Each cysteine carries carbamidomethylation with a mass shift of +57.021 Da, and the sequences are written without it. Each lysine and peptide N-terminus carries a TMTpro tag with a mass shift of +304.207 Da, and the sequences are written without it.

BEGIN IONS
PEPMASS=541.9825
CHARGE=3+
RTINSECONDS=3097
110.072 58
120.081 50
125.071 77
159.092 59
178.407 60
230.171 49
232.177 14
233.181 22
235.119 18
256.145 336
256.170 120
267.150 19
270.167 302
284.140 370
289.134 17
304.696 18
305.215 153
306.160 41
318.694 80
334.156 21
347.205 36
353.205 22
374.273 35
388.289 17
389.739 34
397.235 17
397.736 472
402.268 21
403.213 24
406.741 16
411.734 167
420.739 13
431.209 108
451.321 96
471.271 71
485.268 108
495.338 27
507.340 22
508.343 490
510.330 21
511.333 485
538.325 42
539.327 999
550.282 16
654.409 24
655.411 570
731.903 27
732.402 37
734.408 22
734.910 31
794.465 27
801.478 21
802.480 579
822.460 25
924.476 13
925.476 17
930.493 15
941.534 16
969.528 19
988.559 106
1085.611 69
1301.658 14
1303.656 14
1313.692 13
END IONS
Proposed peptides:
* PHPWFFGK (0.99)
Modifications: only the fixed ones
Elemental formula: C69[13C]14H116N14[15N]4O15
Precursor error: +2.3 ppm
Matched intensity: 78%
Backbone bonds with an ion: 7 of 7
Protein: Growth factor receptor-bound protein 2 (GRB2, P62993)
Taxon: Homo sapiens
Measured neutral mass: 1622.926 Da
Residues whose order the peaks leave open: none
Identified fragments: 110.072 H immonium | 120.081 F immonium | 159.092 W immonium | 235.119 int HP | 256.145 int PW-CO | 270.167 b2^2 | 284.140 int PW | 305.215 tag ion | 306.160 int WF-CO | 318.694 b3^2 | 334.156 int WF | 374.273 a1 | 402.268 b1 | 411.734 b4^2 | 431.209 int PWF | 451.321 y1 | 485.268 b5^2 | 508.343 y2 | 511.333 a2 | 539.327 b2 | 655.411 y3 | 794.465 a4 | 802.480 y4 | 822.460 b4 | 941.534 a5 | 969.528 b5 | 988.559 y5 | 1085.611 y6

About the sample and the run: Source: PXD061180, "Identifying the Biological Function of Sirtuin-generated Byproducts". The material is from Homo sapiens. Conditions of this sample: strain: HCT116; material: cell lysate; extract: soluble fraction after 48-58 °C heat gradient; multiplexed treatments: water control, O-acetyl-ADP-ribose, ADP-ribose, nicotinamide, NAD, AMP (1 mM each). The proteins had been digested by trypsin. Spectra from Orbitrap Fusion Lumos, fragmentation method HCD.